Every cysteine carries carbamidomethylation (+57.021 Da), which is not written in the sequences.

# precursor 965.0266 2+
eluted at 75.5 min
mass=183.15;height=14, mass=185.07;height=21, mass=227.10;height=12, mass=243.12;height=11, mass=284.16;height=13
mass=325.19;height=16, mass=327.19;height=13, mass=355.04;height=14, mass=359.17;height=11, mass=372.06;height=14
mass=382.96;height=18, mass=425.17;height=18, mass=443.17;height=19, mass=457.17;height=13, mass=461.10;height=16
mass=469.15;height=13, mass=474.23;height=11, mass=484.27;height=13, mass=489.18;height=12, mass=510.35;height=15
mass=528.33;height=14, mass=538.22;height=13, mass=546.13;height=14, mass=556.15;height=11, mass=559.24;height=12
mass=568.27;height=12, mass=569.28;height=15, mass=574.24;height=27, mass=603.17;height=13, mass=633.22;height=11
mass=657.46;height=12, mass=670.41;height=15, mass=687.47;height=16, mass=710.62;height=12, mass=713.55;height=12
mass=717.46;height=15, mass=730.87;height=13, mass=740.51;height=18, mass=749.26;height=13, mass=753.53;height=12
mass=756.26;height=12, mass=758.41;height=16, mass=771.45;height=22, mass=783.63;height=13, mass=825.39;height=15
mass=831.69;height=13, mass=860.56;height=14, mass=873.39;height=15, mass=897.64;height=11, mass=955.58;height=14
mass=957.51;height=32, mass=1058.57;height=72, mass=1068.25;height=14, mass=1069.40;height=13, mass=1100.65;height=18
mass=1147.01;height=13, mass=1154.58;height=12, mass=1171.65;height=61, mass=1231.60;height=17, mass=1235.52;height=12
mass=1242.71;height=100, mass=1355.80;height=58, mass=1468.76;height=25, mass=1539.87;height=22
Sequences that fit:
  SSGSAALLALTWTCLLVR(+10), probability 99%
Theoretical neutral mass: 1928.0429 Da
Matched intensity: 49%
Bond coverage: 12 of 17
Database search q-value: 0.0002
Organism: Homo sapiens
Measured neutral mass: 1928.039 Da
Order taken from the database: S1-A5
Peak identities: y10 at 1242.71 | y8 at 1058.57 | y9 at 1171.65 | y11 at 1355.80 | y7 at 957.51 | b7 at 574.24 | y12 at 1468.76 | y6 at 771.45 | y13 at 1539.87 | y1 at 185.07 | b6-H2O at 443.17 | b8 at 687.47 | b9 at 758.41 | b6 at 461.10 | y5 at 670.41 | y4 at 510.35 | b5-H2O at 372.06 | y2 at 284.16 | y9-NH3 at 1154.58

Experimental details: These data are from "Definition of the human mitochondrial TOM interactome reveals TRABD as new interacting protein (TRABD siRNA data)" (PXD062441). This sample is of Homo sapiens origin. The sample: strain: HEK293 Flp-In T-REx; material: whole cell lysate; medium: SILAC DMEM high glucose with 10% dialyzed FBS; time: 72 h after siRNA transfection; silac mix: TRABD siRNA versus non-targeting siRNA. Proteins were proteolysed with trypsin. Acquisition details: instrument Orbitrap Ascend, fragmentation HCD. Expect fragment mass errors of up to 0.5 m/z.